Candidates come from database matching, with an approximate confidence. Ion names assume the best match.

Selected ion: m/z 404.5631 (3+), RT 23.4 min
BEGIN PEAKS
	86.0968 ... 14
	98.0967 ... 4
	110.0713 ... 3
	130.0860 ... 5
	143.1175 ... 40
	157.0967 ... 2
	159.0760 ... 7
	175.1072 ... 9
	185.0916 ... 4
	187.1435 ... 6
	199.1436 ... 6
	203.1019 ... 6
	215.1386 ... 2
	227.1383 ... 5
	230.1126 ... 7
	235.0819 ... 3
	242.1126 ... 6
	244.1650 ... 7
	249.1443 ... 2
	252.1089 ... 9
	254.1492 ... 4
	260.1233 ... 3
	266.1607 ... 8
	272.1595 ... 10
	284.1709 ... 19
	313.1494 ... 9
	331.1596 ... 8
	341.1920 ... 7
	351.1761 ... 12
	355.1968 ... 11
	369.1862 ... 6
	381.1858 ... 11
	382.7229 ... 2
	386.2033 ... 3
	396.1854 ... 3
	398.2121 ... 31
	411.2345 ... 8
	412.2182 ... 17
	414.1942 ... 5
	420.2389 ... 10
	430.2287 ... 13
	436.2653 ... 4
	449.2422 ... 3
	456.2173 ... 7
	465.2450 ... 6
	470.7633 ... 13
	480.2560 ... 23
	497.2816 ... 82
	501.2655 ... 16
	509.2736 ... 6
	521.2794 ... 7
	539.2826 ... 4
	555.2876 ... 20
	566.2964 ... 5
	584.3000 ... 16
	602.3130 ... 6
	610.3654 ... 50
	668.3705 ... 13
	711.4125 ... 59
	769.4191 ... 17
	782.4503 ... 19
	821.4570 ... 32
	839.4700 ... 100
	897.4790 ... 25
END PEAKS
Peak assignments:
839.4700: y(8)
497.2816: y(4)
711.4125: y(6)
610.3654: y(5)
143.1175: a(1)
821.4570: y(8)-18
398.2121: y(3)
480.2560: y(4)-17
782.4503: y(7)
284.1709: y(2)
412.2182: b(4)-18
501.2655: b(5)
584.3000: b(6)-18
86.0968: immonium L/I
470.7633: y(9)^2
430.2287: b(4)
351.1761: internal VNH
381.1858: y(3)-17
355.1968: b(3)-18
272.1595: b(2)
420.2389: y(8)^2
175.1072: internal TT-28
252.1089: internal NH
411.2345: y(8)-18^2
331.1596: internal TTGA
266.1607: y(2)-18
230.1126: internal TGA
159.0760: internal TG
244.1650: a(2)
187.1435: internal TI-28
203.1019: internal TT
602.3130: b(6)
242.1126: internal TTG-18
130.0860: y(1)-17
185.0916: internal TT-18
254.1492: b(2)-18
110.0713: immonium H
260.1233: internal TTG
249.1443: y(4)^2
215.1386: internal TI
382.7229: y(7)-18^2
Peptide: [Carbamidomethyl]-ITTGATIVNHK, probability 0.75 or none of these, probability 0.25
Measured neutral mass: 1210.667 Da

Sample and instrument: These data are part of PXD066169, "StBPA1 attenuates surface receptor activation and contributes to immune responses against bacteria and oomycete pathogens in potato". Origin (species): Solanum tuberosum. The study examines how the potato immune regulator StBPA1 controls pattern-recognition receptor signalling and resistance to bacterial wilt and late blight. This run is an in vitro kinase assay in which recombinant GST-StBPA was incubated with the MBP-StBAK1 kinase domain, and phosphorylation sites on StBPA were mapped by LC-MS/MS. The sample: material: recombinant protein (GST-StBPA) in vitro kinase reaction; treatment: MBP-StBAK1 kinase domain. Peptides were generated by digestion with trypsin. Mass spectrometer used: Q Exactive.